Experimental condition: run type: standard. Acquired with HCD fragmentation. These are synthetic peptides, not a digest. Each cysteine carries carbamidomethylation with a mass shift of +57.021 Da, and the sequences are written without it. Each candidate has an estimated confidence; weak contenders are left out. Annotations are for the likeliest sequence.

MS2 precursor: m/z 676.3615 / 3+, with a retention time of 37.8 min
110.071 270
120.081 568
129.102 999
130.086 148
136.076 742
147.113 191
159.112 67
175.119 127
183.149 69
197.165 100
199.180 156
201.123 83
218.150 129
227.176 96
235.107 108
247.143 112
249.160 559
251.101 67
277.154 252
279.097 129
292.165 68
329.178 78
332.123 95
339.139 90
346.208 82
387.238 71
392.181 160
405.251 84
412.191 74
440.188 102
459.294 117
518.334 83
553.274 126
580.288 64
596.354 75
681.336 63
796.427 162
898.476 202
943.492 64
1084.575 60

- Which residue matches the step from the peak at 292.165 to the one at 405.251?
  Peak-to-peak difference 113.086; matches leucine or isoleucine (L/I), residue mass 113.084.

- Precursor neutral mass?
  The expression (m/z − 1.00728) × 3 evaluates to 2026.063 Da.

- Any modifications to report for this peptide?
  None.

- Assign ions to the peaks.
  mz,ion
110.071,H immonium
120.081,F immonium
129.102,y1-H2O
130.086,y1-NH3
136.076,Y immonium
147.113,y1
199.180,internal-IL-CO
201.123,y2-NH3
218.150,y2
227.176,internal-IL
235.107,internal-FS
249.160,internal-YI-CO
251.101,internal-YD-CO
277.154,internal-YI
279.097,internal-YD
292.165,b2
329.178,y3-NH3
339.139,internal-SNH
346.208,y3
387.238,b3-H2O
392.181,internal-LYD
405.251,b3
440.188,internal-TSNH
459.294,y4
518.334,b4
596.354,y5
796.427,b6
898.476,y8
943.492,b7
1084.575,y10

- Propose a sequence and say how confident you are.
  KYILYDFSVTSNHLQAK
P(correct): 0.99
Lower-ranked matches: n/a

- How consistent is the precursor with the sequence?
  theoretical_mz=676.3581; error=+5.1 ppm.

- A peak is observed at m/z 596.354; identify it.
  The ion y5 gives the peak at m/z 596.354; it corresponds to the last 5 residues (HLQAK), charge 1+.